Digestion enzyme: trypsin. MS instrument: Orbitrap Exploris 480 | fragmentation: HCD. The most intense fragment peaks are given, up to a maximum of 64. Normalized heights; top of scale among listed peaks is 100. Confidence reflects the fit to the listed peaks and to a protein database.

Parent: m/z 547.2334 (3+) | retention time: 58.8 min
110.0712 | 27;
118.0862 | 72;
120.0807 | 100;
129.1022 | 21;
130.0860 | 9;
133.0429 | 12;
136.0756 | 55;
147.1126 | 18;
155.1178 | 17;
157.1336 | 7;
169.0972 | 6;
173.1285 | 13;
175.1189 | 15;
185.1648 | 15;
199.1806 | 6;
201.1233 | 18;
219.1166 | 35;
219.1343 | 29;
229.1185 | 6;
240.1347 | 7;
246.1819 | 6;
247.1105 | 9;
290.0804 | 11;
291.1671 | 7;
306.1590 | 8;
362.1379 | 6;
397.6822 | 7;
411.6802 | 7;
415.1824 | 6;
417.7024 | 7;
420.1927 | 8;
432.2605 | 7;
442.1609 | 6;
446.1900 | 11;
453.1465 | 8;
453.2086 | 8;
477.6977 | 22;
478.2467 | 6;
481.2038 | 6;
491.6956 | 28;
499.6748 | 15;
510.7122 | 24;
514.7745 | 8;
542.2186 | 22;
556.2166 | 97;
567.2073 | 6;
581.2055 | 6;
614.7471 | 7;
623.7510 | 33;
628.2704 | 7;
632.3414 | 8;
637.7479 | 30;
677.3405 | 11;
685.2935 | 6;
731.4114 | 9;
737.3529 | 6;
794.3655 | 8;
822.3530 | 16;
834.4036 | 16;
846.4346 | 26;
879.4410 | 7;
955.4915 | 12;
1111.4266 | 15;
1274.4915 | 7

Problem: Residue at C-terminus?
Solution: V = valine.

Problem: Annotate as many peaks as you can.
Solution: y(1) +V = 118.0862, y(2) +T = 219.1343, b(2) +ID = 229.1185, b(4) +DH = 481.2038, b(5) +F = 628.2704, b(6) +G = 685.2935, b(7) +H = 822.3530, b(7) 2+ = 411.6802, b(8) 2+ +C[Carbamidomethyl] = 491.6956, b(9) +E = 1111.4266, b(9) 2+ = 556.2166, b(10) +Y = 1274.4915, b(10) 2+ = 637.7479, a(2) = 201.1233, a(4) = 453.2086, int. C[Carbamidomethyl]E = 290.0804, int. C[Carbamidomethyl]EY = 453.1465, Imm-H = 110.0712, Imm-F = 120.0807, Imm-C(cam) = 133.0429, Imm-Y = 136.0756

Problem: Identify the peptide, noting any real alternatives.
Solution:
- IDDHFGHC[Carbamidomethyl]EYFTV, probability 99%

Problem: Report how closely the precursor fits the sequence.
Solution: Since the calculated m/z is 547.2330, the error works out to +0.7 ppm.

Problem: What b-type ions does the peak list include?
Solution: b2, b4, b5, b6, b7, b8, b9 and b10.